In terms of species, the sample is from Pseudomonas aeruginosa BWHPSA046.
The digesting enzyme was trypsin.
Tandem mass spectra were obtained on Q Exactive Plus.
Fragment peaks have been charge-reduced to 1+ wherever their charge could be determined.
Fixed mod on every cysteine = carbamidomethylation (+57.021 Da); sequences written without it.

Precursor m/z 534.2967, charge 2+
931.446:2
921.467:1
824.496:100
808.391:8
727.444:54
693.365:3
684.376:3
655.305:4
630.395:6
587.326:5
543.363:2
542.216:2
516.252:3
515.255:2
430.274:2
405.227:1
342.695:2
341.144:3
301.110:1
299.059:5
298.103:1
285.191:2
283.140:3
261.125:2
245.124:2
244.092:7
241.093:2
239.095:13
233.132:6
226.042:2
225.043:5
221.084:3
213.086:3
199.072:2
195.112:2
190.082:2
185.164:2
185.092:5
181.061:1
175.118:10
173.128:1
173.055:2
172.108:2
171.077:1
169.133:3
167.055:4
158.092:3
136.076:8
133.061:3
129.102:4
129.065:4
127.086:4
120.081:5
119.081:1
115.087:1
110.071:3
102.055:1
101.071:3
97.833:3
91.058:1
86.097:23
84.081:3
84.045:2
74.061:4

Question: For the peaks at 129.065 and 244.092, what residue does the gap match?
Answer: The gap amounts to 115.027; the matching residue is aspartate (D) at residue mass 115.027.

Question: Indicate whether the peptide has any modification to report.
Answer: The answer is no.

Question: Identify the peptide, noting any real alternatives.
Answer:
1) AGDPPSIALAR, 0.99

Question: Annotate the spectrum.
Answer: y1+ +R 175.118, y4+ +ALA 430.274, y5+ +I 543.363, y6+ +S 630.395, y7+ +P 727.444, y8+ +P 824.496, b2+ +AG 129.065, b3+ +D 244.092, b4+ +P 341.144, y1-NH3+ 158.092, a2+ 101.071, GD internal 173.055, PS internal 185.092, PP internal 195.112, DP internal 213.086, imm. L/I 86.097

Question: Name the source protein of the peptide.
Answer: tRNA uridine 5-carboxymethylaminomethyl modification enzyme MnmG (mnmG, Q9HT09), residues 175 to 185.

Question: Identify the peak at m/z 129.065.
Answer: m/z: 129.065 | Ion: b2+ | Description: the first 2 residues (AG), charge 1+

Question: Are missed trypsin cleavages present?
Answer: No site was missed.